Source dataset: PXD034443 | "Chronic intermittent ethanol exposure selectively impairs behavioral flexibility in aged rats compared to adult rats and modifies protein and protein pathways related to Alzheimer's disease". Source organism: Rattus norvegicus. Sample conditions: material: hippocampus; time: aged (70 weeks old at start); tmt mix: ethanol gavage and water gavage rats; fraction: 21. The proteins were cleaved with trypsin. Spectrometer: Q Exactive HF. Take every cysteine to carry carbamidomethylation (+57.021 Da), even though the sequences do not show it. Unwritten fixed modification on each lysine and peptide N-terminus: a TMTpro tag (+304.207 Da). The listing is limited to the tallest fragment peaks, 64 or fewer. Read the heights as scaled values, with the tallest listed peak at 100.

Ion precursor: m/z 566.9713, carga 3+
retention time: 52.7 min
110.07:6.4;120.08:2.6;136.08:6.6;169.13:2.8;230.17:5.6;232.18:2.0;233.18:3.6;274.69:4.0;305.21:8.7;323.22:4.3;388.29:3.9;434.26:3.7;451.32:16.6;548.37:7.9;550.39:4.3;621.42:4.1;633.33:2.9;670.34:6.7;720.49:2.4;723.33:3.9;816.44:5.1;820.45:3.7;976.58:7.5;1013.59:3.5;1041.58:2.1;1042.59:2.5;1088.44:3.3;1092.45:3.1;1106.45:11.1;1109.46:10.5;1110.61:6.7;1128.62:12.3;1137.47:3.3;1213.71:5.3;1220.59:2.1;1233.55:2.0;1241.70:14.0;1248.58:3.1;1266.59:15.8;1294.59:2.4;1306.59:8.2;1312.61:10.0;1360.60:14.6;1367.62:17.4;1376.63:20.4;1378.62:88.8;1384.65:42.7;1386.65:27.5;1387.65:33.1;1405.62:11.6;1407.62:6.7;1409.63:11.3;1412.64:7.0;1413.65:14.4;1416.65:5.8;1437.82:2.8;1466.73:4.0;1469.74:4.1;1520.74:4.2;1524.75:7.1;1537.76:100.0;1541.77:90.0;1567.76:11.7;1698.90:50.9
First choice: no peptide assigned
Neutral mass: 1697.892 Da